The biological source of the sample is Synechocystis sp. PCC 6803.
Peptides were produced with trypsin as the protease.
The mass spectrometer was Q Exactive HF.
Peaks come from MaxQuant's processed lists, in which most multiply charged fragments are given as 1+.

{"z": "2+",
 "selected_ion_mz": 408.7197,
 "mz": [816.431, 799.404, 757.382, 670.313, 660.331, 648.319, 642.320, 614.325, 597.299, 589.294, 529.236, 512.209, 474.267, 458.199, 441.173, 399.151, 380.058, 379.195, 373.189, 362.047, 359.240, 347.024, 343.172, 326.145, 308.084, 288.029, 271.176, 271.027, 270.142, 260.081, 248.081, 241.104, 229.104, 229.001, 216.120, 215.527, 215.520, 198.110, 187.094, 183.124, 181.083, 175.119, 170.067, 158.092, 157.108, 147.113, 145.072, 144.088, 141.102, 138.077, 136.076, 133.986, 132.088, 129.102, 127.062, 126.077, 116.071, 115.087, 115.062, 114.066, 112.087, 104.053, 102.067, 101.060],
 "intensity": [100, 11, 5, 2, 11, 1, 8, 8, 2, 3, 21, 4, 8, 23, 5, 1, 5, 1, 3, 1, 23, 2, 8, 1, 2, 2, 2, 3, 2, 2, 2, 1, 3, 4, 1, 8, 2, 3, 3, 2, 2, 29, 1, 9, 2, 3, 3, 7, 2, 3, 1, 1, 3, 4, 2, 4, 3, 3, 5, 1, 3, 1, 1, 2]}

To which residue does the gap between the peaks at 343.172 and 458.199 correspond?
gap=115.027; residue=aspartate (D); residue mass=115.027

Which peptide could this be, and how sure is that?
RADDAIR (very high)

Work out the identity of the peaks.
mz,ion
816.431,prec
175.119,y1
359.240,y3
458.199,b4
529.236,b5
660.331,y6
158.092,y1-17
642.320,b6
614.325,a6
474.267,y4
343.172,b3
441.173,b4-17
512.209,b5-17
112.087,R-17 immonium
589.294,y5
157.108,y1-18
271.176,y2-17
326.145,b3-17

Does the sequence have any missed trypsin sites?
1 skipped, after R1.